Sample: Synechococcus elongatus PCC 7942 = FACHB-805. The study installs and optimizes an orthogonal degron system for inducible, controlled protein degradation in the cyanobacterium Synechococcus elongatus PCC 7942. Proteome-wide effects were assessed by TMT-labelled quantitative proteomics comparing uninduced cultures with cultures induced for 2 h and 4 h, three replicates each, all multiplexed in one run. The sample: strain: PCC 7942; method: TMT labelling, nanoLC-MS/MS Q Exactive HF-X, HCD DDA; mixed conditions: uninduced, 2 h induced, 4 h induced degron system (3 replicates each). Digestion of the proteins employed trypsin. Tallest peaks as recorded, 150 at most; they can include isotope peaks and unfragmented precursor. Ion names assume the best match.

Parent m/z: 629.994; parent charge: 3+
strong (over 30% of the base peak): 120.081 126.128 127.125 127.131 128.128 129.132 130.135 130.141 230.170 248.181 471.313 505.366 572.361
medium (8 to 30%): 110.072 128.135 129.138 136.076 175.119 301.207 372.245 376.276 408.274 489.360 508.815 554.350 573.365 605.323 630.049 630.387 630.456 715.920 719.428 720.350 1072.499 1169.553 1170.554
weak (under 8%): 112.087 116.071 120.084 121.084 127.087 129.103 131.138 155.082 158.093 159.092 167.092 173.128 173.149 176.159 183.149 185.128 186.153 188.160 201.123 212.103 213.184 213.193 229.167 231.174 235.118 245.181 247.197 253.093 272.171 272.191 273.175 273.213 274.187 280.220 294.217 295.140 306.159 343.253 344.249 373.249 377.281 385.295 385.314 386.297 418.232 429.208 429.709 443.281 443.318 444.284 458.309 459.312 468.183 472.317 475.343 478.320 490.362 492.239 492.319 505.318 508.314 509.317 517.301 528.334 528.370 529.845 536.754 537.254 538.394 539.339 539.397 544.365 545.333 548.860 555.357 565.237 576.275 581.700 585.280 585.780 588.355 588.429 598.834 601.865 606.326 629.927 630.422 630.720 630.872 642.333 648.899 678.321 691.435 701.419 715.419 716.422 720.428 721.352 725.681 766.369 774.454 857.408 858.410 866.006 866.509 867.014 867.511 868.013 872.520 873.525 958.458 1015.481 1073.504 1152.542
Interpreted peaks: Imm-H (110.072), Imm-R-NH3 (112.087), Imm-F (120.081), Imm-F isotope (121.084), reporter ion (126.128), internal PG-CO (127.087), reporter ion (127.125), reporter ion (127.131), reporter ion (128.128), reporter ion (128.135), reporter ion (129.132), reporter ion (129.138), reporter ion (130.135), reporter ion (130.141), reporter ion (131.138), internal PG (155.082), y1-NH3 (158.093), Imm-W (159.092), internal VT-CO (173.128), y1 (175.119), internal VT (201.123), internal PGG (212.103), tag ion (230.170), tag ion isotope (231.174), internal HD (253.093), a1 (273.213), b1 (301.207), y2 (306.159), a2 (344.249), b2 (372.245), b2 isotope (373.249), y6^2 (429.208), y6^2 isotope (429.709), a3 (443.318), b3 (471.313), b3 isotope (472.317), y3 (492.239), y9^2 (536.754), y9^2 isotope (537.254), a4 (544.365), b4-H2O (554.350), b4-H2O isotope (555.357), internal PGGTHD (565.237), b4 (572.361), b4 isotope (573.365), y10-H2O^2 (576.275), y10^2 (585.280), y10^2 isotope (585.780), y4 (605.323), y4 isotope (606.326), b11^2 (642.333), a5 (691.435), b5-H2O (701.419), b5 (719.428), y5 (720.350), b5 isotope (720.428), y5 isotope (721.352), y6 (857.408), y6 isotope (858.410), y7 (958.458), y8 (1015.481), y9 (1072.499), y9 isotope (1073.504), y10 (1169.553), y10 isotope (1170.554)
Peptide candidates:
1. [TMT6plex]-AAVTFPGGTHDLWMR - 99%
Mods: a TMT 6/10/11-plex tag on the N-terminus
Monoisotopic mass: 1886.9664 Da
Backbone bonds with an ion: 14 of 14
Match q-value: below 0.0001
From protein: Nitrate/nitrite binding protein NrtA (nrtA, P38043)
Location: 186-200
Taxon: Synechococcus elongatus
Precursor neutral mass: 1886.960 Da